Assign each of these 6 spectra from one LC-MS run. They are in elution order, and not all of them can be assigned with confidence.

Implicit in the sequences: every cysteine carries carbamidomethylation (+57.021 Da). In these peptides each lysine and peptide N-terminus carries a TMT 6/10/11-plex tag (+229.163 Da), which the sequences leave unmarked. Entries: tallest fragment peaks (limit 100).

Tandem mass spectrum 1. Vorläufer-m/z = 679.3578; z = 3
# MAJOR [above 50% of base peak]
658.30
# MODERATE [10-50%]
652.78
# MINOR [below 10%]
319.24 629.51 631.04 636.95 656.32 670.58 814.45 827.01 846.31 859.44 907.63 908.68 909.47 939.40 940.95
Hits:
1. DNPM(ox)YYCNKK (60%)
2. something unlisted (40%)
Fragment ions:
658.30  y6-H2O²⁺

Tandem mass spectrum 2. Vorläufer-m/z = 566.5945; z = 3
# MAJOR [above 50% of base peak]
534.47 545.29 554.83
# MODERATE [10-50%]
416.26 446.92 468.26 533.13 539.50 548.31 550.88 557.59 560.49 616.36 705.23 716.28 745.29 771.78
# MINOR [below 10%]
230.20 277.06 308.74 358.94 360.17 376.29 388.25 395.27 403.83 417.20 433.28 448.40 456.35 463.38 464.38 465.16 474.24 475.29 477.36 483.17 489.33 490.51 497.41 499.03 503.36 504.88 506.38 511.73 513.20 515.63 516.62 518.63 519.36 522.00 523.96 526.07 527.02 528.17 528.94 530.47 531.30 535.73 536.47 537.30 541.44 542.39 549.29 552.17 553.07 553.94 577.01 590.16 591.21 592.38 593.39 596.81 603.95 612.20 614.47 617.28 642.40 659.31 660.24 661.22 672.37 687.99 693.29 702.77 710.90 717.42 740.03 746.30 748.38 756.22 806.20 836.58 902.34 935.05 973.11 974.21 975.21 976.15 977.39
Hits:
1. CLLEM(ox)TDDDANR (90%)
Fragment ions:
360.17  y3
590.16  y5
806.20  y7
503.36  b2
616.36  b3
745.29  b4
446.92  b5²⁺
497.41  b6²⁺
554.83  b7²⁺
468.26  y8-H2O²⁺
533.13  y9-NH3²⁺ or y9-H2O²⁺
705.23  y6 or b10²⁺
591.21  y5 M+1
617.28  b3 M+1
746.30  b4 M+1

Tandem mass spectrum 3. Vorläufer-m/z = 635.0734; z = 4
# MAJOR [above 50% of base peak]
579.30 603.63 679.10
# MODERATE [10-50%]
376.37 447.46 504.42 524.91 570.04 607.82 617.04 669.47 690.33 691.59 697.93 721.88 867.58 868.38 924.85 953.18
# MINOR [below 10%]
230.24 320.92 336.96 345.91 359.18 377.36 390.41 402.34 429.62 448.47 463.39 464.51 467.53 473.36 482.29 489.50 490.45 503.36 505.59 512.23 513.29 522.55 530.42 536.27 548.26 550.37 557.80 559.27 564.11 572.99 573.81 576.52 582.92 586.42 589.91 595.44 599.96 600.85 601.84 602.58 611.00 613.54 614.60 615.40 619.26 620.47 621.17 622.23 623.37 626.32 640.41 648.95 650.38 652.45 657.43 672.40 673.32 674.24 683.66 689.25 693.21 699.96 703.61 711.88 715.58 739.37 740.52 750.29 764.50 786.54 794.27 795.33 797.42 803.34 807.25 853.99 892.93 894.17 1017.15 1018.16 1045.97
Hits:
1. LCHLYQDHM(ox)QYIGEGAK (99%)
Fragment ions:
376.37  y1
447.46  y2
504.42  y3
503.36  b2
648.95  b8²⁺
524.91  b10³⁺
868.38  b11²⁺
579.30  b11³⁺
924.85  b12²⁺
617.04  b12³⁺
953.18  b13²⁺
697.93  b15³⁺
615.40  y4-H2O
679.10  b14³⁺ or y15³⁺
690.33  y5 or y10²⁺
448.47  y2 M+1
505.59  y3 M+1

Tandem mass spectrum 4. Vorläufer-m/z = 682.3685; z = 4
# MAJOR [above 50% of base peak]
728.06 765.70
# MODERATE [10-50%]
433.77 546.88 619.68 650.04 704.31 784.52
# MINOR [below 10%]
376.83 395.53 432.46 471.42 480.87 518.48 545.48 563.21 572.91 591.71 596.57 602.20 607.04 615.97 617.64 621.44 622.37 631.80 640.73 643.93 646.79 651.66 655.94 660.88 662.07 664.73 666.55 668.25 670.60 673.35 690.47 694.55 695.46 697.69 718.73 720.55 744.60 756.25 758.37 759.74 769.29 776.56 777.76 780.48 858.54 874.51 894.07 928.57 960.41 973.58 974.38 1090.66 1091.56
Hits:
1. KDHGDVSNQLYACYAIGK (95%)
Fragment ions:
617.64  y4
780.48  y5
894.07  b12²⁺
650.04  b13³⁺
704.31  b14³⁺
728.06  b15³⁺
784.52  b17³⁺
546.88  b6-H2O²⁺
765.70  y11²⁺ or b16³⁺

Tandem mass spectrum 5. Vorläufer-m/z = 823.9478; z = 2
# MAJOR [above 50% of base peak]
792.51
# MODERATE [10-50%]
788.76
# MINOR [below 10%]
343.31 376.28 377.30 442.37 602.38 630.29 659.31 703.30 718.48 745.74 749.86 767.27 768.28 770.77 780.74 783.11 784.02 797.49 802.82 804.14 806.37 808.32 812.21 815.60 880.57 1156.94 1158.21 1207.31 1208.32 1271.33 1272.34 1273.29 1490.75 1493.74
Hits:
1. FM(ox)QEVYLDK (90%)
Fragment ions:
376.28  y1

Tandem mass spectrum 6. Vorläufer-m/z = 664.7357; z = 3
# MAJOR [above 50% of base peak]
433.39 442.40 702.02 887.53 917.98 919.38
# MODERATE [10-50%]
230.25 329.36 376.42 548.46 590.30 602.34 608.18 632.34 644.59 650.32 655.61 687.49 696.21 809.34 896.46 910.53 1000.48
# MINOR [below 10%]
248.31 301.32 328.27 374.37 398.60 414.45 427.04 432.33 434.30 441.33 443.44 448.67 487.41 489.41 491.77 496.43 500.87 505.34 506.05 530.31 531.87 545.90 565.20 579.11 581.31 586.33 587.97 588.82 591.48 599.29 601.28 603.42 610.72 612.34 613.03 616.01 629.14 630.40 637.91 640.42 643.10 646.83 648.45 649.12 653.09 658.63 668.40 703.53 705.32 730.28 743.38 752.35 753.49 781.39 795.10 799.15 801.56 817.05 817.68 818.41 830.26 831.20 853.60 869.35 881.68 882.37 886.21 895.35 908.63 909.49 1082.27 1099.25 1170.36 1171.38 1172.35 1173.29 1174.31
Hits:
1. GSLDQSLKDTLK (99%)
Fragment ions:
376.42  y1
489.41  y2
590.30  y3
705.32  y4
531.87  y5²⁺
632.34  y7²⁺
696.21  y8²⁺
753.49  y9²⁺
853.60  y11²⁺
374.37  b2
487.41  b3
602.34  b4
730.28  b5
644.59  b8²⁺
702.02  b9²⁺
809.34  b11²⁺
591.48  y3 M+1
603.42  b4 M+1

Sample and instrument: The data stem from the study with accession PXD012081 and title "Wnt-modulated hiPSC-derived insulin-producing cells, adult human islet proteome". Taxonomy: Homo sapiens. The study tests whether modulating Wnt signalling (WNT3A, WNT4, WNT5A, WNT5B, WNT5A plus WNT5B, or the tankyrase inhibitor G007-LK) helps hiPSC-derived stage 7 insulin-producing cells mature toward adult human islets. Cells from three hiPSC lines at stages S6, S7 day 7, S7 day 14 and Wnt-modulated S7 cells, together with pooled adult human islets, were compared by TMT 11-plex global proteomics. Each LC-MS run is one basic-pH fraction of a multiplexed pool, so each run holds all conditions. Experimental condition: run type: fraction series; material: hiPSC-derived pancreatic endocrine cells and adult pancreatic islets (mixed in TMT pool); extract: basic pH reversed-phase peptide fraction. Protease: trypsin. MS/MS on Orbitrap Fusion, fragmentation by CID. Fragment masses are of low resolution, good to about 0.5 m/z.